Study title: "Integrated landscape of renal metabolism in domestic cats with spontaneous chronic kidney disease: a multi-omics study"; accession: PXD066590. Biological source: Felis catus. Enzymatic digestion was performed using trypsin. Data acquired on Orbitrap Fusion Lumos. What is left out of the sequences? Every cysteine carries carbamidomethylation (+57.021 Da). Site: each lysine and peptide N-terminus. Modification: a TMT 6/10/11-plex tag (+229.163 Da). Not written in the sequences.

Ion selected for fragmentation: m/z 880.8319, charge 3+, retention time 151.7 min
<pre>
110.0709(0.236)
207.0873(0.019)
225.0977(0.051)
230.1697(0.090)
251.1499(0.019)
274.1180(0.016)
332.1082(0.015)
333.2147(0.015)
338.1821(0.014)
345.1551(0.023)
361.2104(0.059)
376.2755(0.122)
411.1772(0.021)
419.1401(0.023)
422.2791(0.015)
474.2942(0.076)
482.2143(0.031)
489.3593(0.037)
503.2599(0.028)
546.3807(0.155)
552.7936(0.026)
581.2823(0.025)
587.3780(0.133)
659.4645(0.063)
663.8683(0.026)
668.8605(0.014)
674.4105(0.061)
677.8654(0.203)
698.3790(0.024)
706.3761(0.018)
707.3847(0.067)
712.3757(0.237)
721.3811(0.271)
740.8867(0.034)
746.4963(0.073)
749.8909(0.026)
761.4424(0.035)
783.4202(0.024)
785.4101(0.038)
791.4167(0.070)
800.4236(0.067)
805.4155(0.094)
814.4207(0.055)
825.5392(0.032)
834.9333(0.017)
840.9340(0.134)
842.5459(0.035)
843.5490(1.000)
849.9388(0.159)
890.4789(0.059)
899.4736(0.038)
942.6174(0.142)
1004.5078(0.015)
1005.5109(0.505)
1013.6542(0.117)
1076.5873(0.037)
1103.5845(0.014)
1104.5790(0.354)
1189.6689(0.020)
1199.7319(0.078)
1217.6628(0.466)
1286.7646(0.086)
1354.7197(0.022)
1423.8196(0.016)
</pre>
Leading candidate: MLISSEDVLHSWAVPSLGLK 0.99
Mods: only the fixed ones | Calculated monoisotopic mass: 2639.4762 Da | Mass error: -0.9 ppm | Cleavages seen: 19 of 19 | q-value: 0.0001
Ion assignments:
ion	m/z
y6	843.5490
b7	1005.5109
b9	1217.6628
b8	1104.5790
b11(2+)	721.3811
b11-18(2+)	712.3757
imm H	110.0709
b10(2+)	677.8654
b13(2+)	849.9388
y3	546.3807
y7	942.6174
b13-18(2+)	840.9340
b3	587.3780
y1	376.2755
y8	1013.6542
b12-18(2+)	805.4155
cleaved tag	230.1697
y10	1286.7646
y9	1199.7319
b2	474.2942
y5	746.4963
y4	659.4645
b4	674.4105
b6	890.4789
b1	361.2104
b12(2+)	814.4207
internal HS	225.0977
b14(2+)	899.4736
a8	1076.5873
y2	489.3593
b5	761.4424
y6-18	825.5392
internal HSWA	482.2143
internal SSED	419.1401
internal SWA	345.1551
b10	1354.7197
internal HSW	411.1772
a9	1189.6689
internal HS-18	207.0873
internal LH	251.1499
internal SW	274.1180
y11	1423.8196
internal SED	332.1082
a1	333.2147
y6(2+)	422.2791
internal LHS	338.1821
b10-18(2+)	668.8605